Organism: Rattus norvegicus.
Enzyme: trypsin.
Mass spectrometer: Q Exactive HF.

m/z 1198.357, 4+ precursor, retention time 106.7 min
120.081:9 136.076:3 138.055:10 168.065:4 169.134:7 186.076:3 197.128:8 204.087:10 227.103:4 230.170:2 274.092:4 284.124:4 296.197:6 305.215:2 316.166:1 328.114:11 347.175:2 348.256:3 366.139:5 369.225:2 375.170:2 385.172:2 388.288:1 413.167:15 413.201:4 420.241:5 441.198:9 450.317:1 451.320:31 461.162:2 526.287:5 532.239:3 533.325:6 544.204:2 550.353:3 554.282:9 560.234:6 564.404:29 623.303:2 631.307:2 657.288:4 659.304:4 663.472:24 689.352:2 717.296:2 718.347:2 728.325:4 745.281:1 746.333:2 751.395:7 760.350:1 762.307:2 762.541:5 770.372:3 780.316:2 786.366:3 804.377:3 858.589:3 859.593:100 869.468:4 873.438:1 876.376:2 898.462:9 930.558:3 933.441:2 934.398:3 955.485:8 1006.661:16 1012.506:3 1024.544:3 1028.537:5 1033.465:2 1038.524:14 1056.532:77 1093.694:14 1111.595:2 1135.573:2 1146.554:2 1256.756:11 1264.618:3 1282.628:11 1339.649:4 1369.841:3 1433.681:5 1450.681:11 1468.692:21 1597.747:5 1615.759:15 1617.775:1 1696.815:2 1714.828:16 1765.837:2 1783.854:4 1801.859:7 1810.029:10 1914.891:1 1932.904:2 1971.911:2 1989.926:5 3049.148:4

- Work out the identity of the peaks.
  451.320: y1 +K(+304.21), 564.404: y2 +I, 663.472: y3 +V, 762.541: y4 +V, 859.593: y5 +P, 1006.661: y6 +F, 1093.694: y7 +S, 1256.756: y8 +Y, 1369.841: y9 +L, 1810.029: y13, 420.241: b1 +(+304.21)-D, 533.325: b2 +I, 751.395: b3 +W(+31.99), 898.462: b4 +F, 955.485: b5 +G, 1056.532: b6 +T, 1282.628: b8 +PE, 1339.649: b9 +G, 1468.692: b10 +E, 1615.759: b11 +F, 1714.828: b12 +V, 1801.859: b13 +S, 1932.904: b14 +M, 1989.926: b15 +G, 1038.524: b6-H2O, 1135.573: b7-H2O, 1264.618: b8-H2O, 1450.681: b10-H2O, 1597.747: b11-H2O, 1696.815: b12-H2O, 1783.854: b13-H2O, 1914.891: b14-H2O, 1971.911: b15-H2O, 1028.537: a6, 169.134: int. VP-CO, 197.128: int. VP, 227.103: int. PE, 284.124: int. PEG, 296.197: int. PVV, 328.114: int. PDD, 375.170: int. VSMG, 385.172: int. GTPE, 413.167: int. PEGE, 441.198: int. PDDL, 554.282: int. PDDLL, 560.234: int. PEGEF, 659.304: int. PEGEFV, 120.081: imm F, 136.076: imm Y, 305.215: intact tag

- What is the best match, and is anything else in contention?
  1. (+304.21)-DIW(+31.99)FGTPEGEFVSMGVISDGNSYGVPDDLLYSFPVVIK(+304.21) (prob. 90%)

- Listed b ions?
  b1, b2, b3, b4, b5, b6, b8, b9, b10, b11, b12, b13, b14 and b15.

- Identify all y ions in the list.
  y1, y2, y3, y4, y5, y6, y7, y8, y9 and y13.

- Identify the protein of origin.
  Malate dehydrogenase, cytoplasmic (Mdh1, O88989), residues 256 to 293.

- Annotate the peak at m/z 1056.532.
  Ion: b6. m/z: 1056.532. Corresponds to the first 6 residues (DIWFGT), charge 1+.